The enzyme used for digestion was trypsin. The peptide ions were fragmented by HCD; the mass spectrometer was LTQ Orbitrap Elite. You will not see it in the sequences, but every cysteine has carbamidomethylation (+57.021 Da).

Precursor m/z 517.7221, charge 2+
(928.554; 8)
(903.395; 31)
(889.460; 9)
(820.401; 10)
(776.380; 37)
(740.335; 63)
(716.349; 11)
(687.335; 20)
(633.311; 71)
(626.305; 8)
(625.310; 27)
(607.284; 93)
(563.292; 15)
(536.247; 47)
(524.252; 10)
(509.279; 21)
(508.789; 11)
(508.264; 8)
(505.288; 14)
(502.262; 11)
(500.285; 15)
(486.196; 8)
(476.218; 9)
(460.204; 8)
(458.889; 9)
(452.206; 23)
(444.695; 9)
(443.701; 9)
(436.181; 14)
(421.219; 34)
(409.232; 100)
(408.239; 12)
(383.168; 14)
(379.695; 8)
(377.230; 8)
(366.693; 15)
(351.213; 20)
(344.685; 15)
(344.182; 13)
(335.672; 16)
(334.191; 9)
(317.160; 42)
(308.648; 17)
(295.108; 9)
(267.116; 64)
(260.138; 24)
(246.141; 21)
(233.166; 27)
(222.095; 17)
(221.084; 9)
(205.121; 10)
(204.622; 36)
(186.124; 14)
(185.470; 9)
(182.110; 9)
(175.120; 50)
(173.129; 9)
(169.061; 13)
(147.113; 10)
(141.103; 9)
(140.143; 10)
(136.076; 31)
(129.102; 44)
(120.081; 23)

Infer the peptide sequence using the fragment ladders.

The precursor's neutral mass is 1033.430 Da, given m/z 517.7221 and charge 2+.

Reading from the C-terminal end, the y series starts at water plus a proton (19.018):
y1 175.120: +156.102 = R
y3 409.232: +234.112 = a mass that would fit A + Y, or F + S, or H + P
y4 524.252: +115.020 = D
y5 625.310: +101.058 = T
y6 740.335: +115.025 = D
y7 903.395: +163.060 = Y
What remains between the final y ion and the whole peptide (MH+)? 131.04 = M

From these steps alone: MYDTD[gap 234.112]R.

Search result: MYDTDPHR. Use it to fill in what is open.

The gap of 234.112 is PH, calculated 234.112.
Whole peptide: calculated 1033.429 Da, measured 1033.430.

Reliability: 0.99
Marked peaks: 175.120 = y1, 409.232 = y3, 524.252 = y4, 625.310 = y5, 740.335 = y6, 903.395 = y7, 452.206 = y7++, 295.108 = b2, 607.284 = y5-H2O, 267.116 = a2, 136.076 = imm(Y)